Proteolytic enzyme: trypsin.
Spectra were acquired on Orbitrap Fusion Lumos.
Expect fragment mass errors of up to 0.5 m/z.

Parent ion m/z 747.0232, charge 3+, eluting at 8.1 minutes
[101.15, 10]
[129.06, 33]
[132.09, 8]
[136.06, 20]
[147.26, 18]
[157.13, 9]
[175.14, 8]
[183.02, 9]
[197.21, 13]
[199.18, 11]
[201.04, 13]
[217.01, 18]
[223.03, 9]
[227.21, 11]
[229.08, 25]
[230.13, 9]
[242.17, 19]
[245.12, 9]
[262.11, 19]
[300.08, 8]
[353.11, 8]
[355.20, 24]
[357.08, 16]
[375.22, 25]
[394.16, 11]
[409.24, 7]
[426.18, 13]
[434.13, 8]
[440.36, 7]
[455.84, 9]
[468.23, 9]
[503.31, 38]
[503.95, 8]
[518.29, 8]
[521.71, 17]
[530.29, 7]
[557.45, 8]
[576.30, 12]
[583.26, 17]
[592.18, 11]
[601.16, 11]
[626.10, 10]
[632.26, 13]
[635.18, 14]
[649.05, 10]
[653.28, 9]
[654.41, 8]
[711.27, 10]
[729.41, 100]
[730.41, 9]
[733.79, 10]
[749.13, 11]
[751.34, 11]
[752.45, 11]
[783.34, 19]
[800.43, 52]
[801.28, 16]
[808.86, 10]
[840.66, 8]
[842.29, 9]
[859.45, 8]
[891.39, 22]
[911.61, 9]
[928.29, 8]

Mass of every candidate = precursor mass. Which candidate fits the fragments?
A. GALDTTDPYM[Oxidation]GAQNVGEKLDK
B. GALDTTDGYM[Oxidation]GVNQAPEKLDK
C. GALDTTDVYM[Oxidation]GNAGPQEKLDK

B, i.e. GALDTTDGYM[Oxidation]GVNQAPEKLDK. The counts of b and y ions that match are 12 for A, 15 for B and 12 for C.

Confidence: 99%
What each peak is:
* 262.11 = y2
* 375.22 = y3
* 503.31 = y4
* 632.26 = y5
* 729.41 = y6
* 800.43 = y7
* 503.95 = y13^3
* 891.39 = y16^2
* 129.06 = b2
* 242.17 = b3
* 357.08 = b4
* 245.12 = y2-NH3
* 101.15 = a2
* 521.71 = b10^2 or y9^2
* 783.34 = y14^2 or y7-NH3
* 136.06 = imm(Y)
* 730.41 = y6 M+1
* 801.28 = y7 M+1